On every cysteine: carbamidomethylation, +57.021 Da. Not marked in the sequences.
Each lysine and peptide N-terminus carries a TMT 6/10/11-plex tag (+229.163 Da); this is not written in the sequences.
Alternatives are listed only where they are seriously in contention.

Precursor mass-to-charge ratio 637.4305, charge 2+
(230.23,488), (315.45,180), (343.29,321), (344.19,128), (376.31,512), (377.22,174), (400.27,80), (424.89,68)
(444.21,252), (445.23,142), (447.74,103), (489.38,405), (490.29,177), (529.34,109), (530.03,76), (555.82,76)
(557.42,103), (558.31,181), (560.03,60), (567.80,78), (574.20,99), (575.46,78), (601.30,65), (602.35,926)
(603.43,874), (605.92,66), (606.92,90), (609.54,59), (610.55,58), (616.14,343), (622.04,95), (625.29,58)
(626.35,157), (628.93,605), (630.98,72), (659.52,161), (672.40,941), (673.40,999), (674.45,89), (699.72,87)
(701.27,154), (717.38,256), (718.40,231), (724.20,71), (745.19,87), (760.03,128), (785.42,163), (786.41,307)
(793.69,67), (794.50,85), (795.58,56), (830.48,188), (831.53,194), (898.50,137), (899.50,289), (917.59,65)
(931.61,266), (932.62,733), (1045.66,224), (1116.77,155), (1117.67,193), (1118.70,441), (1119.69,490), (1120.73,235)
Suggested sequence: LTLDIIK (very strong)
Theoretical neutral mass: 1272.8423 Da; Share of listed intensity explained: 33%; Bonds covered: 6 of 6; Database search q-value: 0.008; Protein match: adenosine deaminase (PAPYR_4924, A0ABQ8UL16); Species: Paratrimastix pyriformis; Precursor neutral mass: 1272.846 Da; Order taken from the database: none
Annotation: b4 at 672.40; y3 at 602.35; y1 at 376.31; y2 at 489.38; b1 at 343.29; y6 at 931.61; y4 at 717.38; b2 at 444.21; y5 at 830.48; y2 iso1 at 490.29; y1 iso1 at 377.22; b5 at 785.42; b6 at 898.50; a3 at 529.34; b3 at 557.42

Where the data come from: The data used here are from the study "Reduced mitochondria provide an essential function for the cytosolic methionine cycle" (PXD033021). Organism of origin: Paratrimastix pyriformis. Sample details: material: cells; tmt channels: differential centrifugation subcellular fractions (LOPIT). The proteins had been digested by trypsin. Fragmentation by CID; spectra measured on Orbitrap Fusion. Low-resolution MS/MS; allow 0.5 m/z on fragment masses.